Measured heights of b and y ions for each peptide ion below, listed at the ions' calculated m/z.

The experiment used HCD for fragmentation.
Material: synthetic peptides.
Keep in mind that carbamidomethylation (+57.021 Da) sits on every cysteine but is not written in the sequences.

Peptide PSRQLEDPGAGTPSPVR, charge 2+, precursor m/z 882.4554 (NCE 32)
175.1190 7 y1
185.0921 1 b2
341.1932 4 b3
371.2401 2 y3
711.3784 5 b6
826.4053 93 b7
938.5054 100 y10
1053.5323 2 y11
1182.5750 2 y12
1393.6707 2 b14

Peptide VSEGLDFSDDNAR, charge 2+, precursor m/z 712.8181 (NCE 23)
175.1190 3 y1
187.1077 14 b2
246.1561 3 y2
316.1503 5 b3
360.1990 5 y3
373.1718 11 b4
475.2259 7 y4
486.2558 21 b5
526.7358 2 y9++
555.2465 4 y10++
590.2529 15 y5
601.2828 19 b6
619.7678 43 y11++
663.2839 34 y12++
677.2849 58 y6
748.3512 10 b7
824.3533 49 y7
835.3832 2 b8
939.3802 100 y8
950.4102 2 b9
1052.4644 15 y9
1065.4371 2 b10
1109.4858 43 y10
1238.5284 13 y11
1250.5172 1 b12
1325.5604 5 y12

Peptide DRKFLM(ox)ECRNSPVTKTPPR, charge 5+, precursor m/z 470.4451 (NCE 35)
175.1190 52 y1
185.1159 32 y3++
235.6397 5 y4++
272.1353 4 b2
272.1717 38 y2
274.1530 2 b4++
299.1835 1 y8+++
299.6872 2 y5++
328.1942 1 y9+++
330.6950 3 b5++
350.2110 1 y6++
369.2245 100 y3
400.2303 5 b3
404.2127 1 b6++
418.2024 1 b9+++
448.2716 1 y8++
456.2167 5 b10+++
470.2722 62 y4
471.5858 1 y12+++
485.2274 37 b11+++
517.5782 8 b12+++
547.2987 4 b4
550.6011 2 b13+++
584.2836 3 b14+++
683.8214 2 b10++
699.4148 4 y6
727.3374 12 b11++
825.3979 10 b13++
875.9218 2 b14++

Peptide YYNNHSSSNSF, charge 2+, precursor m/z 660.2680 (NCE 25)
166.0863 70 y1
253.1183 92 y2
327.1339 31 b2
367.1612 6 y3
534.2125 31 b9++
555.2198 36 b4
577.7285 100 b10++
692.2787 16 b5
779.3107 14 b6
866.3428 24 b7
953.3748 25 b8
993.4020 61 y9
1067.4177 74 b9
1154.4497 39 b10
1156.4653 18 y10

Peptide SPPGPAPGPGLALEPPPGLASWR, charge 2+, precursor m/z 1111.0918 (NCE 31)
175.1190 6 y1
185.0921 16 b2
282.1448 3 b3
339.1663 5 b4
448.2303 4 y3
507.2562 22 b6
519.2674 4 y4
604.3090 3 b7
661.3304 6 b8
780.9303 3 y15++
786.4257 5 y7
857.9674 28 y17++
883.4785 9 y8
928.4887 7 b11
942.0123 6 y19++
970.5231 3 y20++
980.5312 100 y9
999.5258 4 b12
1019.0494 28 y21++
1067.5758 38 y22++
1109.5739 13 y10
1222.6578 10 y11
1241.6525 19 b14
1293.6949 12 y12
1406.7791 3 y13
1560.8533 8 y15
1617.8748 3 y16
1714.9275 19 y17

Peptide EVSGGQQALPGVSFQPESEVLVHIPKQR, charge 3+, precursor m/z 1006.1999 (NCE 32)
175.1190 11 y1
229.1183 5 b2
303.1775 4 y2
316.1503 3 b3
389.7378 2 y6++
430.1932 3 b5
431.2725 2 y3
495.8140 1 y8++
528.3253 100 y4
545.3482 1 y9++
558.2518 7 b6
641.4093 20 y5
653.3855 1 y11++
686.3104 5 b7
757.3475 12 b8
766.4332 12 y13++
778.4683 30 y6
830.4625 2 y14++
870.4316 7 b9
877.5366 11 y7
903.9967 2 y15++
947.5127 6 y16++
990.6207 9 y8
997.0469 1 y17++
1025.5576 2 y18++
1074.0840 45 y19++
1089.6891 4 y9
1130.6261 6 y20++
1166.1447 2 y21++
1218.7317 3 y10
1305.7638 5 y11
1434.8064 2 y12
1531.8591 29 y13
1659.9177 2 y14
1894.0181 1 y16

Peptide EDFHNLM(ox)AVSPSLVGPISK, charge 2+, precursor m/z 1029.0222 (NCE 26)
234.1448 28 y2
444.2816 37 y4
501.3031 100 y5
529.2042 32 b4
643.2471 27 b5
756.3311 30 b6
833.4532 38 y16++
897.5404 40 y9
903.3665 24 b7
906.9875 62 y17++
984.5724 83 y10
1073.4720 57 b9
1083.6409 26 y11
1154.6780 32 y12
1160.5040 27 b10
1528.8403 43 y15
1556.7413 25 b14

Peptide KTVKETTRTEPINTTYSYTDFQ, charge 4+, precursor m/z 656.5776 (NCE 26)
147.0764 100 y1
230.1499 3 b2
294.1448 12 y2
409.1718 9 y3
500.2790 10 b13+++
510.2195 13 y4
533.9615 4 b14+++
587.8250 6 b10++
636.3513 12 b11++
651.0092 15 b17+++
673.2828 5 y5
692.8934 30 b12++
739.0462 7 b19+++
749.9149 24 b13++
800.4387 17 b14++
826.4113 12 b21+++
832.4027 7 y21+++
850.9625 28 b15++
932.4942 16 b16++
976.0102 12 b17++
1057.5419 5 b18++
1165.5791 8 b20++

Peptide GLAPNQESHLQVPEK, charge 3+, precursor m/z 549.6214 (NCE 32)
147.1128 13 y1
171.1128 76 b2
242.1499 18 b3
276.1554 5 y2
357.2133 1 y6++
373.2082 76 y3
425.7427 2 y7++
467.7225 9 b9++
472.2766 12 y4
533.7800 2 y9++
597.8093 9 y10++
600.3351 8 y5
654.8307 37 y11++
703.3572 100 y12++
713.4192 10 y6
738.8757 40 y13++
850.4781 5 y7
934.4377 11 b9
937.5101 10 y8
1066.5527 6 y9
1194.6113 4 y10
1308.6543 3 y11

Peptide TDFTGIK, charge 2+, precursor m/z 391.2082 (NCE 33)
147.1128 69 y1
217.0819 48 b2
260.1969 18 y2
317.2183 49 y3
364.1503 8 b3
418.2660 64 y4
565.3344 100 y5
680.3614 78 y6

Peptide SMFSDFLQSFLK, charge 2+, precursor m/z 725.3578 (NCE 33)
147.1128 42 y1
219.0798 100 b2
260.1969 34 y2
366.1482 14 b3
368.2236 10 y6++
407.2653 29 y3
494.2973 69 y4
568.2072 3 b5
622.3559 41 y5
735.4399 38 y6
882.5084 46 y7
997.5353 46 y8
1084.5674 100 y9
1231.6357 64 y10

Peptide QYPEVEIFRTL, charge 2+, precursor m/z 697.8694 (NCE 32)
132.1019 2 y1
292.1292 9 b2
389.2507 4 y3
536.3191 9 y4
552.3084 25 y9++
632.3220 2 b10++
633.8401 3 y10++
649.4032 13 y5
778.4457 28 y6
877.5142 29 y7
1006.5568 14 y8
1103.6095 100 y9